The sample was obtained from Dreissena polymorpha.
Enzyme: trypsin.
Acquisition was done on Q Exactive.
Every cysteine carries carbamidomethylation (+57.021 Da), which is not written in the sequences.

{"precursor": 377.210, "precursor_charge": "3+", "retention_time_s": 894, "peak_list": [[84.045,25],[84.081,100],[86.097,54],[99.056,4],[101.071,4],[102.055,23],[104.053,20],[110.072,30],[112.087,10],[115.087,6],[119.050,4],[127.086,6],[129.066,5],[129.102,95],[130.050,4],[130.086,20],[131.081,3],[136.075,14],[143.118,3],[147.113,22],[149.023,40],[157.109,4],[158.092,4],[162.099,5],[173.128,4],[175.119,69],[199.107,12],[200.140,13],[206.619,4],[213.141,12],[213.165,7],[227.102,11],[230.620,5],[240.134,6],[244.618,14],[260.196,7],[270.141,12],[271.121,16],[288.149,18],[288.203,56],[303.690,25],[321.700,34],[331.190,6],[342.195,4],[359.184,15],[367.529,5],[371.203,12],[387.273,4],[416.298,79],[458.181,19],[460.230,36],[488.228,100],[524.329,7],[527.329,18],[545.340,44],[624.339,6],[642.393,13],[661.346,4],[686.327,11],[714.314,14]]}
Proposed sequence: MRAEPEKIR
Chance of being right: 0.99
Next best: -
Modifications: none
Chemical formula: C47H84N16O14S
Theoretical neutral mass: 1128.6074 Da
Source protein: Clathrin light chain (DPMN_021210, A0A9D4NMH8)
Protein positions: 103-111
Organism: Dreissena polymorpha
Observed mass: 1128.608 Da
Order not shown by the fragments: M1-R2
Annotated peaks: 84.045: imm(E-18), 84.081: imm(K-17), 86.097: imm(L/I), 102.055: imm(E), 104.053: imm(M), 112.087: imm(R-17), 157.109: y1-18, 158.092: y1-17, 175.119: y1, 199.107: internal-EP-28, 200.140: y3-17(2+), 227.102: internal-EP, 244.618: b4(2+), 270.141: b2-18, 271.121: b2-17, 288.149: b2, 288.203: y2, 321.700: y5(2+), 331.190: a3, 359.184: b3, 371.203: precursor-18(3+), 416.298: y3, 460.230: a4, 488.228: b4, 527.329: y4-18, 545.340: y4, 642.393: y5